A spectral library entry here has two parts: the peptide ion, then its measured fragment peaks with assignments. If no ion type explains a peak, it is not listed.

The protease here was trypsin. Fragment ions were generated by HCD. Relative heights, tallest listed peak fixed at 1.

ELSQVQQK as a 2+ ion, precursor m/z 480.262
147.112|0.22 y1+
215.139|0.65 a2+
225.122|0.11 b2-H2O+
243.134|0.10 b2+
257.161|0.11 y2-H2O+
258.145|0.14 y2-NH3+
275.170|0.18 y2+
311.171|0.09 internal-LSQ-H2O
312.155|0.05 b3-H2O+
315.166|0.03 internal-SQV
329.180|0.03 internal-LSQ
350.683|0.05 y6-NH3++
359.193|0.03 y6++
385.218|0.21 y3-H2O+
386.202|0.26 y3-NH3+
403.230|0.17 y3+
440.213|0.08 b4-H2O+
485.273|0.04 y4-NH3+
502.298|0.39 y4+
613.330|0.25 y5-NH3+
630.359|0.08 y5+
700.358|0.13 y6-NH3+
717.383|1.00 y6+
830.463|0.11 y7+
P(correct): 99%

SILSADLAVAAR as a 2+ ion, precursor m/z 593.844
159.076|0.07 internal-SA
173.129|1.00 a2+
175.119|0.11 y1+
183.112|0.06 b2-H2O+
201.123|0.57 b2+
227.174|0.01 internal-IL
246.156|0.02 y2+
274.103|0.06 internal-SAD
300.156|0.04 internal-ADL
314.207|0.08 b3+
317.193|0.08 y3+
371.195|0.01 internal-ADLA
387.188|0.07 internal-LSAD
399.231|0.02 y4-NH3+
416.260|0.13 y4+
487.299|0.21 y5+
600.383|0.32 y6+
715.409|0.28 y7+
786.447|0.33 y8+
855.467|0.02 y9-H2O+
856.474|0.02 y9-H2O+ 13C
873.478|0.90 y9+
968.550|0.05 y10-H2O+
986.561|0.54 y10+
P(correct): 99%

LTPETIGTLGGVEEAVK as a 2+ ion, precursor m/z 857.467
147.112|0.09 y1+
187.145|0.14 a2+
197.128|0.02 b2-H2O+
199.107|0.22 internal-TP
215.139|0.08 b2+
227.102|0.41 internal-PE
246.181|0.06 y2+
259.091|0.02 internal-EE
310.139|0.28 internal-TPE-H2O
317.220|0.11 y3+
328.150|0.56 internal-TPE
413.237|0.11 a4+
423.222|0.11 b4-H2O+
429.197|0.02 internal-TPET
441.236|0.08 b4+
446.262|0.09 y4+
498.255|0.05 internal-PETIG
524.272|0.08 b5-H2O+
542.288|0.02 b5+
575.303|0.11 y5+
599.306|0.03 internal-PETIGT
637.358|0.08 y13++
674.383|0.02 y6+
684.391|0.02 a7+
694.380|0.08 b7-H2O+
712.392|0.06 b7+
731.393|0.17 y7+
741.398|0.22 y15-H2O++
750.399|0.24 y15++
750.900|0.26 y15++ 13C
788.414|0.52 y8+
901.499|0.23 y9+
908.501|0.02 b9-H2O+
1002.544|0.22 y10+
1022.535|0.13 b11-H2O+
1041.553|0.10 y11-H2O+
1059.569|1.00 y11+
1172.645|0.25 y12+
1255.670|0.07 y13-H2O+
1273.703|0.29 y13+
1402.738|0.08 y14+
1499.775|0.13 y15+
P(correct): 99%

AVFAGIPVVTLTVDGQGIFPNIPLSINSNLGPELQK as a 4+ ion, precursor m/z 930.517
143.117|0.16 a2+
147.112|0.04 y1+
169.133|0.06 internal-PV-CO
171.112|0.19 b2+
183.149|0.05 internal-IP-CO
184.107|0.04 internal-PN-CO
197.128|0.14 internal-PV
211.144|0.06 internal-IP
212.103|0.46 internal-PN
219.113|0.04 internal-FA
275.170|0.06 y2+
276.134|0.08 internal-FAG
280.166|0.18 internal-PLS-H2O
296.196|0.08 internal-PVV
298.174|0.07 internal-PLS
318.182|0.23 b3+
325.187|0.26 internal-PNI
340.187|0.05 internal-PEL
359.171|0.17 internal-FPN
361.225|0.15 a4+
388.256|0.08 y3+
389.218|0.15 b4+
397.246|0.06 internal-PVVT
418.246|0.06 a5+
446.240|0.58 b5+
472.258|0.09 internal-IFPN
510.330|0.05 internal-PVVTL
531.328|0.31 a6+
559.323|0.40 b6+
614.351|0.26 y5+
671.370|0.50 y6+
755.413|0.35 y14++
784.458|0.15 y7+
854.515|0.07 b9+
898.502|0.06 y8+
917.504|0.08 y17++
985.537|0.16 y9+
991.030|0.17 y18++
1067.571|0.16 y20-NH3++
1099.587|0.33 y10+
1299.693|0.23 y12+
1492.793|0.18 y14-NH3+
1509.827|1.00 y14+
P(correct): 99%